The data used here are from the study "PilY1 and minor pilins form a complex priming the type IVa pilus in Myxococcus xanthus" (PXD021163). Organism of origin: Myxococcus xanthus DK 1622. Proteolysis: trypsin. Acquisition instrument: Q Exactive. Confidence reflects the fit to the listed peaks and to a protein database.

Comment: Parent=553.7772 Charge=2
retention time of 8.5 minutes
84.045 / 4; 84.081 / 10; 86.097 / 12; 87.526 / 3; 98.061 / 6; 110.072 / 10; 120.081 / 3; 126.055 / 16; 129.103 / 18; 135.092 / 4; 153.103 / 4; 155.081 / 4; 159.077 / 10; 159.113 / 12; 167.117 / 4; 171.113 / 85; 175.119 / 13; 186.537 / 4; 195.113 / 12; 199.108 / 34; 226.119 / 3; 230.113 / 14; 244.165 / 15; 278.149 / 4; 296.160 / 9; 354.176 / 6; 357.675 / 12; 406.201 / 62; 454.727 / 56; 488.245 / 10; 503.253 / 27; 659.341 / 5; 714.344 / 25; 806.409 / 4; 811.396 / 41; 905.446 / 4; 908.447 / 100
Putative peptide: TPPPPESPER
Estimated confidence: 0.99
Close rivals: none in contention
Calculated monoisotopic mass: 1105.5404 Da
Bond coverage: 6 of 9
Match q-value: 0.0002
Source protein: TonB-dependent receptor (MXAN_6579, Q1CY23)
Protein's organism: Myxococcus xanthus
Residues whose order the peaks leave open: P5-E6, S7-E9
Marked peaks: 908.447 = y8 | 171.113 = a2 | 406.201 = y7^2 | 454.727 = y8^2 | 811.396 = y7 | 199.108 = b2 | 503.253 = y9^2 | 714.344 = y6 | 175.119 = y1 | 357.675 = y6^2 | 195.113 = internal PP | 488.245 = y4 | 296.160 = b3 | 167.117 = internal PP-CO | 278.149 = b3-H2O | 84.045 = imm E-H2O